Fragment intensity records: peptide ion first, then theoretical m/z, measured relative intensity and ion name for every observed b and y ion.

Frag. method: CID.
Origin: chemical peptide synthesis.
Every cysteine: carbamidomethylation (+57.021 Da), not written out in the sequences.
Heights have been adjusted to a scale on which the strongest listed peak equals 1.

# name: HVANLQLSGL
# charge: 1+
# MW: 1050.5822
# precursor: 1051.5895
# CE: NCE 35
   Ion m/z     Height      label
--------------------------------
   422.215       0.07         b4
   517.298       0.05         y5
   535.299       0.33         b5
   630.382       0.04         y6
   663.357       0.47         b6
   744.425       0.02         y7
   776.441       1.00         b7
   815.462       0.11         y8
   863.473       0.67         b8
   914.531       0.03         y9
   920.495       0.40         b9

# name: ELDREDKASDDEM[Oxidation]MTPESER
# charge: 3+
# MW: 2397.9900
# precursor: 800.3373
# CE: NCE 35
   Ion m/z     Height      label
--------------------------------
   304.162       0.01         y2
   309.148       0.03     y5(2+)
   358.161       0.01         b3
   391.194       0.12         y3
   425.192       0.02     y7(2+)
   443.717       0.02     b7(2+)
   479.235       0.07     b8(2+)
   498.710       0.04     y8(2+)
   514.262       0.05         b4
   520.236       0.04         y4
   522.751       0.05     b9(2+)
   563.231       0.03     y9(2+)
   580.265       0.15    b10(2+)
   617.289       0.77         y5
   620.745       0.04    y10(2+)
   637.778       0.29    b11(2+)
   643.305       0.05         b5
   678.258       0.03    y11(2+)
   702.300       0.08    b12(2+)
   718.337       0.41         y6
   721.774       0.10    y12(2+)
   757.293       1.00    y13(2+)
   758.332       0.27         b6
   775.817       0.07    b13(2+)
   821.340       0.07    y14(2+)
   841.338       0.08    b14(2+)
   849.377       0.28         y7
   878.854       0.06    y15(2+)
   886.427       0.09         b7
   891.861       0.11    b15(2+)
   940.388       0.04    b16(2+)
   943.375       0.01    y16(2+)
   957.464       0.04         b8
   996.412       0.19         y8
  1004.909       0.07    b17(2+)
  1021.425       0.02    y17(2+)
  1044.496       0.02         b9
  1048.425       0.02    b18(2+)
  1078.939       0.03    y18(2+)
  1112.946       0.02    b19(2+)
  1125.455       0.15         y9
  1135.481       0.01    y19(2+)
  1159.523       0.06        b10
  1240.482       0.11        y10
  1274.550       0.03        b11
  1355.509       0.02        y11
  1403.592       0.03        b12
  1442.541       0.04        y12

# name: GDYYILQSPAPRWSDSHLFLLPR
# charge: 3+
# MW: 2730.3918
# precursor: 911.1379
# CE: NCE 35
   Ion m/z     Height      label
--------------------------------
   272.172       0.01         y2
   336.119       0.04         b3
   385.256       0.03         y3
   491.795       0.06     y8(2+)
   498.340       0.03         y4
   499.182       0.10         b4
   592.825       0.01    y10(2+)
   612.266       0.16         b5
   645.408       0.13         y5
   681.346       0.03    b12(2+)
   685.864       0.01    y11(2+)
   725.350       0.10         b6
   758.492       0.10         y6
   763.915       0.03    y12(2+)
   774.386       0.03    b13(2+)
   812.441       0.29    y13(2+)
   817.902       0.04    b14(2+)
   847.960       0.09    y14(2+)
   853.409       0.29         b7
   875.415       0.05    b15(2+)
   895.551       0.06         y7
   896.486       0.74    y15(2+)
   940.441       0.93         b8
   982.583       0.07         y8
   987.461       0.10    b17(2+)
  1004.032       0.60    y17(2+)
  1037.494       0.02         b9
  1044.003       0.14    b18(2+)
  1060.574       1.00    y18(2+)
  1097.610       0.01         y9
  1108.531       0.08        b10
  1117.116       0.48    y19(2+)
  1174.079       0.09    b20(2+)
  1184.642       0.01        y10
  1198.647       0.15    y20(2+)
  1205.584       0.02        b11
  1230.621       0.05    b21(2+)
  1280.179       0.03    y21(2+)
  1370.722       0.01        y11
  1749.823       0.02        b15

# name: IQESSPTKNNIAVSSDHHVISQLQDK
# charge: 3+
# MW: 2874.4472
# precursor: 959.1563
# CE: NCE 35
   Ion m/z     Height      label
--------------------------------
   371.193       0.10         b3
   390.198       0.09         y3
   458.225       0.05         b4
   465.766       0.03     y8(2+)
   493.251       0.02     b9(2+)
   503.282       0.14         y4
   534.296       0.14     y9(2+)
   545.257       0.06         b5
   550.273       0.03    b10(2+)
   602.825       0.63    y10(2+)
   606.815       0.02    b11(2+)
   631.341       0.06         y5
   642.309       0.05         b6
   660.339       0.06    y11(2+)
   691.867       0.05    b13(2+)
   703.855       0.06    y12(2+)
   718.373       0.50         y6
   735.383       0.06    b14(2+)
   743.357       0.06         b7
   747.371       0.16    y13(2+)
   778.899       0.02    b15(2+)
   796.905       0.09    y14(2+)
   831.457       0.64         y7
   832.424       0.43    y15(2+)
   836.413       0.05    b16(2+)
   871.452       0.11         b8
   888.966       0.17    y16(2+)
   904.942       0.36    b17(2+)
   930.525       0.70         y8
   945.987       0.05    y17(2+)
   973.472       0.20    b18(2+)
   985.495       0.05         b9
  1003.008       0.13    y18(2+)
  1023.006       0.67    b19(2+)
  1067.056       0.10    y19(2+)
  1067.584       0.53         y9
  1079.548       0.76    b20(2+)
  1099.538       0.08        b10
  1117.580       0.09    y20(2+)
  1123.064       0.10    b21(2+)
  1166.106       1.00    y21(2+)
  1187.093       0.34    b22(2+)
  1204.643       0.25        y10
  1209.622       0.25    y22(2+)
  1212.622       0.10        b11
  1243.635       0.44    b23(2+)
  1253.138       0.57    y23(2+)
  1283.659       0.09        b12
  1307.665       0.32    b24(2+)
  1317.660       0.62    y24(2+)
  1319.670       0.09        y11
  1365.178       0.41    b25(2+)
  1382.727       0.14        b13
  1406.702       0.09        y12
  1469.759       0.05        b14
  1493.734       0.17        y13
  1556.792       0.02        b15
  1592.803       0.07        y14
  1663.840       0.07        y15
  1671.818       0.32        b16
  1808.877       0.04        b17

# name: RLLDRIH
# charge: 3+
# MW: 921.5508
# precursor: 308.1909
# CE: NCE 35
   Ion m/z     Height      label
--------------------------------
   156.077       0.33         y1
   213.135       0.29     y3(2+)
   269.161       0.04         y2
   270.192       0.19         b2
   327.706       1.00     b5(2+)
   383.277       0.06         b3
   384.248       0.32     b6(2+)
   425.262       0.02         y3
   498.303       0.15         b4
   540.289       0.06         y4

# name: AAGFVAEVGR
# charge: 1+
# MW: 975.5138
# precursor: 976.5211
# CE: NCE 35
   Ion m/z     Height      label
--------------------------------
   331.209       0.97         y3
   347.171       0.25         b4
   446.240       0.37         b5
   460.251       0.15         y4
   517.277       0.29         b6
   531.289       0.27         y5
   630.357       0.33         y6
   646.320       0.79         b7
   745.388       0.60         b8
   777.425       0.29         y7
   802.409       0.07         b9
   834.447       1.00         y8
   905.484       0.26         y9

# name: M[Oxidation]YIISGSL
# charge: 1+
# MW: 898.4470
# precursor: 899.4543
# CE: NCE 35
   Ion m/z     Height      label
--------------------------------
   311.106       0.16         b2
   363.187       0.03         y4
   424.190       0.85         b3
   476.271       0.31         y5
   537.274       0.63         b4
   589.356       0.27         y6
   624.306       0.30         b5
   681.328       0.34         b6
   752.419       0.06         y7
   768.360       1.00         b7

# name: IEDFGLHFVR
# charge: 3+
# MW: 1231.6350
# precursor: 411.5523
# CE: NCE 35
   Ion m/z     Height      label
--------------------------------
   243.134       0.12         b2
   279.661       0.02     y4(2+)
   358.161       0.03         b3
   364.714       0.03     y6(2+)
   421.256       0.03         y3
   438.248       0.19     y7(2+)
   495.761       1.00     y8(2+)
   558.315       0.03         y4
   560.283       0.30     y9(2+)

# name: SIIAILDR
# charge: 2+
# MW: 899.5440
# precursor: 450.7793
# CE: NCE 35
   Ion m/z     Height      label
--------------------------------
   175.119       0.02         y1
   201.123       0.39         b2
   290.146       0.20         y2
   314.207       0.26         b3
   350.721       0.34     y6(2+)
   385.245       0.27         b4
   403.230       0.41         y3
   407.263       0.01     y7(2+)
   498.329       0.25         b5
   516.314       0.28         y4
   587.351       0.50         y5
   611.413       0.14         b6
   700.435       1.00         y6
   726.440       0.01         b7

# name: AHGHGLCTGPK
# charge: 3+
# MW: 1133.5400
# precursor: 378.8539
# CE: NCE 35
   Ion m/z     Height      label
--------------------------------
   147.113       0.02         y1
   201.621       0.01     y4(2+)
   202.095       0.05     b4(2+)
   209.103       0.14         b2
   230.606       0.06     b5(2+)
   244.166       0.03         y2
   281.636       0.05     y5(2+)
   287.148       0.14     b6(2+)
   301.187       0.08         y3
   338.178       0.03     y6(2+)
   366.689       0.10     y7(2+)
   367.164       1.00     b7(2+)
   402.235       0.11         y4
   403.184       0.10         b4
   417.687       0.03     b8(2+)
   435.219       0.05     y8(2+)
   446.198       0.24     b9(2+)
   460.205       0.08         b5
   463.729       0.45     y9(2+)
   494.725       0.04    b10(2+)
   532.259       0.16    y10(2+)
   562.265       0.32         y5
   573.289       0.04         b6
   675.349       0.02         y6
   732.371       0.06         y7
   733.320       0.03         b7
   891.389       0.01         b9

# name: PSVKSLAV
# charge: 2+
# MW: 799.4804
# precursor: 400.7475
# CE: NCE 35
   Ion m/z     Height      label
--------------------------------
   118.086       0.11         y1
   185.092       0.17         b2
   189.123       0.15         y2
   284.160       0.12         b3
   308.705       0.06     y6(2+)
   342.208       0.25     b7(2+)
   389.239       0.16         y4
   412.255       0.04         b4
   499.287       0.04         b5
   517.334       0.26         y5
   612.372       0.21         b6
   616.403       0.44         y6
   683.409       1.00         b7
   703.435       0.04         y7

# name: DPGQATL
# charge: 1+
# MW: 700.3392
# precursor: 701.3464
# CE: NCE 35
   Ion m/z     Height      label
--------------------------------
   270.108       0.02         b3
   398.167       0.36         b4
   432.245       0.02         y4
   469.204       0.76         b5
   489.267       0.02         y5
   570.252       1.00         b6
   586.320       0.07         y6

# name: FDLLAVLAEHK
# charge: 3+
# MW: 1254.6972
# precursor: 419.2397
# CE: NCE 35
   Ion m/z     Height      label
--------------------------------
   242.629       0.01     y4(2+)
   263.103       0.14         b2
   284.172       0.02         y2
   299.171       0.07     y5(2+)
   348.706       0.03     y6(2+)
   376.187       0.06         b3
   384.224       0.09     y7(2+)
   413.214       0.08         y3
   440.766       0.15     y8(2+)
   484.251       0.11         y4
   497.308       1.00     y9(2+)
   554.822       0.36    y10(2+)
   555.303       0.28    b10(2+)
   560.308       0.05         b5
   597.336       0.08         y5
   659.376       0.05         b6
   696.404       0.03         y6
   767.441       0.04         y7

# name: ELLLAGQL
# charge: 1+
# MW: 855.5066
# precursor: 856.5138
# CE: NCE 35
   Ion m/z     Height      label
--------------------------------
   243.134       0.01         b2
   317.182       0.02         y3
   356.218       0.08         b3
   388.219       0.12         y4
   469.302       0.12         b4
   501.303       0.29         y5
   540.339       0.42         b5
   597.361       0.25         b6
   614.387       0.27         y6
   725.419       1.00         b7